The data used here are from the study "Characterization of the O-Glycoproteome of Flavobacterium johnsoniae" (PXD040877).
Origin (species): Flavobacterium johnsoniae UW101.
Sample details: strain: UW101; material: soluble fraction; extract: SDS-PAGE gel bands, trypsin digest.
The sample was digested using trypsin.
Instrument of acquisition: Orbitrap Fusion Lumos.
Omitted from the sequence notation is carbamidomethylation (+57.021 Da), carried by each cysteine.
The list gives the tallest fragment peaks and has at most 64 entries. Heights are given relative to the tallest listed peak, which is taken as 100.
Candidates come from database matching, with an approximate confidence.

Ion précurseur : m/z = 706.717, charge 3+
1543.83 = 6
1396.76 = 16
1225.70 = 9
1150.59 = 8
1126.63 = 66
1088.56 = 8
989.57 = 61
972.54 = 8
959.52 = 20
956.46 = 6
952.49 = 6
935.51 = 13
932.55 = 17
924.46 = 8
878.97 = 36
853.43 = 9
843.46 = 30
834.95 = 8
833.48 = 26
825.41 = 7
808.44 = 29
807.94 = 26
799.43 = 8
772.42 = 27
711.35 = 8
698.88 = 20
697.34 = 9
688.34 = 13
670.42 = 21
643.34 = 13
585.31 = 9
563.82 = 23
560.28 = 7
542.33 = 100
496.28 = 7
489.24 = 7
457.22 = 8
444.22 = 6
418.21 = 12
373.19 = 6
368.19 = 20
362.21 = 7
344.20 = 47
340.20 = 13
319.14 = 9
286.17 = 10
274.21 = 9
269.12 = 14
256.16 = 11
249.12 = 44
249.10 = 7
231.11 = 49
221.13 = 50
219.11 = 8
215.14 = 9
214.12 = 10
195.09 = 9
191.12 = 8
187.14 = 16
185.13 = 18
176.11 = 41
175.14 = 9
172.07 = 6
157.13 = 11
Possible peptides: not identified
Measured neutral mass: 2117.129 Da